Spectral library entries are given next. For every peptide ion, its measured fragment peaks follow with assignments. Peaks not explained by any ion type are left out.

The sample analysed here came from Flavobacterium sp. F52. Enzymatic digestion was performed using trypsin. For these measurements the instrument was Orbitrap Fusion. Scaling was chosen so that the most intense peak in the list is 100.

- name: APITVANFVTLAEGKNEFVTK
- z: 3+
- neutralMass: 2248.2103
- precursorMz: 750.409
#;peak_mz;Height;annotation
1;248.159;10;y2
2;282.181;13;b3
3;333.156;6;internal ANF
4;365.218;16;b4-H2O
5;383.231;14;b4
6;433.245;7;y7(2+)
7;454.298;9;a5
8;464.285;21;b5-H2O
9;482.295;17;b5
10;553.333;11;b6
11;561.790;8;y10(2+)
12;667.380;8;b7
13;718.388;8;y13(2+)
14;726.730;85;y20(3+)
15;737.384;9;y6
16;744.404;11;precursor-H2O(3+)
17;797.420;6;b8-NH3
18;814.442;10;b8
19;848.946;31;y15(2+)
20;884.464;71;y16(2+)
21;922.499;17;y8
22;933.997;46;y17(2+)
23;984.521;100;y18(2+)
24;1032.059;7;y19-H2O(2+)
25;1041.064;30;y19(2+)
26;1041.563;65;y19(2+) 13C
27;1051.545;8;y9
28;1052.546;9;y9 13C
29;1122.573;18;y10
30;1235.652;7;y11
Conf.: 0.99